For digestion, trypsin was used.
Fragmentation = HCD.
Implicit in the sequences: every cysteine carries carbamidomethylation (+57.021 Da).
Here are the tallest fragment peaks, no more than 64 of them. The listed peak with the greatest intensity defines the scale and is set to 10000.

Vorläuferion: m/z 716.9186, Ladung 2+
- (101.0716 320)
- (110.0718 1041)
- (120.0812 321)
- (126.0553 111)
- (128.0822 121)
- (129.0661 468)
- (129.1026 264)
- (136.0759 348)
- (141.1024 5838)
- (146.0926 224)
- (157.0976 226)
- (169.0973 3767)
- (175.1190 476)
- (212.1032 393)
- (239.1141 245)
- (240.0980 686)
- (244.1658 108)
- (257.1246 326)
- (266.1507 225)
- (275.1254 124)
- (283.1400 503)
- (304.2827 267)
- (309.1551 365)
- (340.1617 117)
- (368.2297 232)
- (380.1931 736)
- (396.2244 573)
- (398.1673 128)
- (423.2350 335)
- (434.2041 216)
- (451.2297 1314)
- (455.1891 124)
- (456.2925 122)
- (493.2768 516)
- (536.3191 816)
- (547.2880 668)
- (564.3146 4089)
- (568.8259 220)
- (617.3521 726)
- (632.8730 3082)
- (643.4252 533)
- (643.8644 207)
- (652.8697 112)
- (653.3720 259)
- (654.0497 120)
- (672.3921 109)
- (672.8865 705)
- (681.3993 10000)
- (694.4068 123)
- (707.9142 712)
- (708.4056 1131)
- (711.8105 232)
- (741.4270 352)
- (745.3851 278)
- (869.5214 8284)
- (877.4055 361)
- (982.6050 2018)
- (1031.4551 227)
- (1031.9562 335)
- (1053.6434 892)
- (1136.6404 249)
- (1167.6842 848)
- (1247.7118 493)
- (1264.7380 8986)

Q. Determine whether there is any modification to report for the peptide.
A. No, none to report.

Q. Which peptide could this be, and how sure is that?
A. {"APPNALPENLLRK": "high"}

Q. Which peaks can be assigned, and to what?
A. 681.3993 is y12++, 1264.7380 is y11, 869.5214 is y7, 141.1024 is a2, 564.3146 is b6, 169.0973 is b2, 632.8730 is y11++, 982.6050 is y8, 451.2297 is b5, 708.4056 is p-NH3++, 1053.6434 is y9, 1167.6842 is y10, 536.3191 is a6, 380.1931 is b4, 707.9142 is p-H2O++, 672.8865 is y12-NH3++, 547.2880 is b6-NH3, 396.2244 is internal PNAL, 643.4252 is y5, 493.2768 is internal PPNAL, 283.1400 is internal PNA, 1247.7118 is y11-NH3, 212.1032 is internal PN, 309.1551 is internal PPN, 423.2350 is a5, 129.1026 is y1-H2O, 266.1507 is b3, 434.2041 is b5-NH3, 643.8644 is b12++, 672.3921 is y12-H2O++

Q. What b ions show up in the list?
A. b2, b3, b4, b5, b6 and b12.